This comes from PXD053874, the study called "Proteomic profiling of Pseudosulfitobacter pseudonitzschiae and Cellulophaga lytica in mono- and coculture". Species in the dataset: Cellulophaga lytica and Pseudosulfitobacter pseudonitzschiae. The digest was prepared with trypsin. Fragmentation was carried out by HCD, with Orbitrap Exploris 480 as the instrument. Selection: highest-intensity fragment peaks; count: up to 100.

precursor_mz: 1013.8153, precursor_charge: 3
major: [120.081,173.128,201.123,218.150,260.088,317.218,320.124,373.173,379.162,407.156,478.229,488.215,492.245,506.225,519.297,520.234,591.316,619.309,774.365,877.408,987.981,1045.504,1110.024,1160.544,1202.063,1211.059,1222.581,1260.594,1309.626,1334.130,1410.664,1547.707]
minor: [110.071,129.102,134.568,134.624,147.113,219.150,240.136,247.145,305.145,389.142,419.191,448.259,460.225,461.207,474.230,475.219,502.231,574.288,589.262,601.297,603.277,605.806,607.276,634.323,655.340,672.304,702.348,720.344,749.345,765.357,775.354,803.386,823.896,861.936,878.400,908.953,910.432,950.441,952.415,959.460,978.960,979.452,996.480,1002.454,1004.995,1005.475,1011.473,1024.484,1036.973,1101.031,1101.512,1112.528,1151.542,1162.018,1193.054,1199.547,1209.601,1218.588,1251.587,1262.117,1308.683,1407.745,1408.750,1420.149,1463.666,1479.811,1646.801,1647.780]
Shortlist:
1. ISGDFVTTEDGTGIVHTSPTFGADDAMVAK - 0.99
Molecular formula: C131H203N33O48S
Theoretical neutral mass: 3038.4179 Da
Bond coverage: 25 of 29
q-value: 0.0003
Protein match: Isoleucine--tRNA ligase (ileS, F0REU4)
Protein positions: 344-373
Fragment ions:
147.113	y1
218.150	y2
317.218	y3
448.259	y4
519.297	y5
634.323	y6
749.345	y7
877.408	y9
1024.484	y10
1222.581	y12
1309.626	y13
1410.664	y14
1547.707	y15
774.365	y15^2+
1646.801	y16
823.896	y16^2+
908.953	y18^2+
959.460	y19^2+
987.981	y20^2+
1045.504	y21^2+
1110.024	y22^2+
1160.544	y23^2+
1211.059	y24^2+
1260.594	y25^2+
1334.130	y26^2+
1420.149	y28^2+
1463.666	y29^2+
201.123	b2
373.173	b4
520.234	b5
619.309	b6
720.344	b7
950.441	b9
129.102	y1-H2O
603.277	y12-NH3^2+
765.357	y15-H2O^2+
978.960	y20-H2O^2+
979.452	y20-NH3^2+
1036.973	y21-NH3^2+
1101.031	y22-H2O^2+
1151.542	y23-H2O^2+
1202.063	y24-H2O^2+
1251.587	y25-H2O^2+
240.136	b3-H2O
502.231	b5-H2O
601.297	b6-H2O
702.348	b7-H2O
803.386	b8-H2O
1101.512	b22-H2O^2+
173.128	a2
492.245	a5
591.316	a6
219.150	internal FV-CO
247.145	internal FV
260.088	internal SGD
320.124	internal GDF
407.156	internal SGDF
419.191	internal GDFV
589.262	internal PTFGAD
110.071	imm H
120.081	imm F